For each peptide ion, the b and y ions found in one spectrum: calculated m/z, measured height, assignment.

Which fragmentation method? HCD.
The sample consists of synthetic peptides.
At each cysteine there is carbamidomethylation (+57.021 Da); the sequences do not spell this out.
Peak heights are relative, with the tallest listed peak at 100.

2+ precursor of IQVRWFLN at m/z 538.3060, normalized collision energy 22
133.0608	79	y1
242.1499	44	b2
246.1448	29	y2
415.7372	19	b6 2+
472.2793	33	b7 2+
683.3987	13	b5
735.3937	21	y5
830.4672	56	b6
834.4621	68	y6
943.5512	100	b7
962.5207	11	y7

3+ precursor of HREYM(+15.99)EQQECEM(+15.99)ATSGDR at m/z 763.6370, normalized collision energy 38
175.1190	67	y1
290.1459	3	y2
293.6403	15	b4 2+
294.1673	36	b2
347.1674	24	y3
367.1580	43	b5 2+
423.2099	14	b3
431.6793	39	b6 2+
434.1994	67	y4
495.7085	68	b7 2+
521.7001	6	y9 2+
535.2471	85	y5
559.7378	33	b8 2+
586.2732	39	b4
606.2842	100	y6
624.2591	29	b9 2+
650.2506	3	y11 2+
704.2744	10	b10 2+
714.2799	3	y12 2+
733.3086	31	b5
753.3196	38	y7
768.7957	7	b11 2+
842.3134	2	b12 2+
862.3512	50	b6
882.3622	26	y8
990.4098	36	b7
1042.3928	29	y9
1118.4684	12	b8
1171.4354	17	y10
1247.5110	7	b9
1299.4940	2	y11

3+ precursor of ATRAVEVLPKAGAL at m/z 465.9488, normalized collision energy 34
132.1019	9	y1
203.1390	3	y2
278.6763	14	y6 2+
314.6743	3	b6 2+
329.1932	5	b3
331.1976	3	y4
400.2303	3	b4
459.2926	11	y5
499.2987	10	b5
556.3453	90	y6
628.3413	100	b6
669.4294	6	y7
727.4097	61	b7
840.4938	9	b8

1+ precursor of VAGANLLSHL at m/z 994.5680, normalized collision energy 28
228.1343	5	b3
269.1608	65	y2
299.1714	5	b4
356.1928	100	y3
413.2143	8	b5
469.2769	65	y4
526.2984	37	b6
582.3610	24	y5
639.3824	31	b7
696.4039	23	y6
726.4145	19	b8
767.4410	11	y7
824.4625	37	y8
863.4734	82	b9
895.4996	9	y9

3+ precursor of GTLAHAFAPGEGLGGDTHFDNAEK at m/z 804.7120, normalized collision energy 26
147.1128	11	y1
272.1605	6	b3
276.1554	7	y2
343.1976	6	b4
347.1925	1	y3
430.6985	6	y7 2+
461.2354	12	y4
462.2403	6	b10 2+
480.2565	19	b5
481.2223	16	y8 2+
526.7616	3	b11 2+
538.7358	5	y9 2+
551.2936	27	b6
555.2723	18	b12 2+
567.2465	6	y10 2+
576.2624	7	y5
595.7573	29	y11 2+
611.8144	8	b13 2+
640.3251	6	b14 2+
652.2993	5	y12 2+
680.8101	23	y13 2+
698.3621	18	b7
723.3308	16	y6
726.3493	2	b16 2+
745.3313	3	y14 2+
769.3992	50	b8
773.8420	7	y15 2+
822.3685	100	y16 2+
845.4026	10	b18 2+
857.8870	35	y17 2+
860.3897	10	y7
918.9368	5	b19 2+
923.4734	2	b10
931.4212	41	y18 2+
961.4374	11	y8
966.9398	43	y19 2+
976.4503	13	b20 2+
1033.4718	5	b21 2+
1035.4692	39	y20 2+
1052.5160	8	b11
1068.9904	10	b22 2+
1070.9878	2	y21 2+
1076.4644	7	y9
1109.5375	27	b12
1133.4858	32	y10
1190.5072	42	y11
1222.6215	9	b13
1279.6429	2	b14
1303.5913	5	y12
1360.6128	6	y13
1451.6914	4	b16
1546.6769	2	y15
1552.7390	2	b17
1643.7296	4	y16

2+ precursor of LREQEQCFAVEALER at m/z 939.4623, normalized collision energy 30
175.1190	100	y1
270.1924	15	b2
304.1616	12	y2
399.2350	18	b3
417.2456	10	y3
472.7164	2	b7 2+
488.2827	76	y4
527.2936	7	b4
546.2505	6	b8 2+
581.7691	16	b9 2+
617.3253	26	y5
631.3033	7	b10 2+
656.3362	34	b5
695.8246	11	b11 2+
716.3937	16	y6
731.3432	8	b12 2+
784.3948	13	b6
787.4308	19	y7
882.9203	8	y14 2+
934.4993	25	y8
944.4254	8	b7
1091.4939	9	b8
1094.5299	25	y9
1162.5310	22	b9
1222.5885	34	y10
1261.5994	18	b10
1351.6311	16	y11
1390.6420	38	b11
1461.6791	17	b12
1479.6897	11	y12
1574.7632	3	b13
1608.7323	22	y13
1703.8058	30	b14